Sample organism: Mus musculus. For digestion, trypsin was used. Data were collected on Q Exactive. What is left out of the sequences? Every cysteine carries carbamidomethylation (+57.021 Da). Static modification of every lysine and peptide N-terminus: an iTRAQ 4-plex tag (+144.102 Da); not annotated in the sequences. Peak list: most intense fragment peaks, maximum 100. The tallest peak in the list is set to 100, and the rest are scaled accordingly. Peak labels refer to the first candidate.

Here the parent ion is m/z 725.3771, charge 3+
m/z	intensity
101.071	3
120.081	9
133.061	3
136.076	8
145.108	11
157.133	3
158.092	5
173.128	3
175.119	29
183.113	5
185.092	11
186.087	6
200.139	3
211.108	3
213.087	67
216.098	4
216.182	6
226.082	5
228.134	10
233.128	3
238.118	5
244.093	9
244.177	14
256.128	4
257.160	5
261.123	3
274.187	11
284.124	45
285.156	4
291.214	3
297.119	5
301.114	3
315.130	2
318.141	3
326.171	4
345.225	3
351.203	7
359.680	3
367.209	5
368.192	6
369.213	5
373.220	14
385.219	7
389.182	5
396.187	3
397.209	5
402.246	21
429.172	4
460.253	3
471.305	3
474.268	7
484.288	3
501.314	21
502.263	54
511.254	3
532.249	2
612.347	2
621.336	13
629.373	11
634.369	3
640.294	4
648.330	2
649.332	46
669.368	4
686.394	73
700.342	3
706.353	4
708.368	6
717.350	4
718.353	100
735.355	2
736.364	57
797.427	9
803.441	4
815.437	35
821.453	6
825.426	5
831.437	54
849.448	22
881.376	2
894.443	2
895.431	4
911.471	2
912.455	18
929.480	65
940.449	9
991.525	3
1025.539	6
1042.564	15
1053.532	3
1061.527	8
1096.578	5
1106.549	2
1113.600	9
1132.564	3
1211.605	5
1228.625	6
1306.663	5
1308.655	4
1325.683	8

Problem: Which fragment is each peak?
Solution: y1 +R 175.119, y2 +V 274.187, y3 +Q 402.246, y4 +V 501.314, y5 +Q 629.373, y6 +G 686.394, y7 +E 815.437, y8 +N 929.480, y9 +L 1042.564, y10 +A 1113.600, y11 +D 1228.625, y12 +P 1325.683, b1 +V 244.177, b2 +E 373.220, b3 +E 502.263, b4 +F 649.332, b5 +S 736.364, b6 +L 849.448, b8 +PD 1061.527, b9 +A 1132.564, y1-NH3 158.092, y2-NH3 257.160, y3-NH3 385.219, y4-NH3 484.288, y5-NH3 612.347, y6-NH3 669.368, y7-H2O 797.427, y8-H2O 911.471, y8-NH3 912.455, y9-NH3 1025.539, y10-NH3 1096.578, y11-NH3 1211.605, y12-NH3 1308.655, b5-H2O 718.353, b6-H2O 831.437, a1 216.182, a2 345.225, a3 474.268, a4 621.336, a5 708.368, a6 821.453, internal PD-CO 185.092, internal GQ 186.087, internal LN-CO 200.139, internal PD 213.087, internal NE-CO 216.098, internal NE-H2O 226.082, internal LN 228.134, internal NE 244.093, internal PDA 284.124, internal GQV 285.156, internal EGQ-H2O 297.119, internal NEG 301.114, internal EGQ 315.130, internal LPD 326.171, internal LPDA 397.209, internal NEGQ 429.172, internal PDALN 511.254, internal PDALNE 640.294, imm Q 101.071, imm F 120.081, cleaved tag 145.108

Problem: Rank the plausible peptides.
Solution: VEEFSLPDALNEGQVQVR [very high]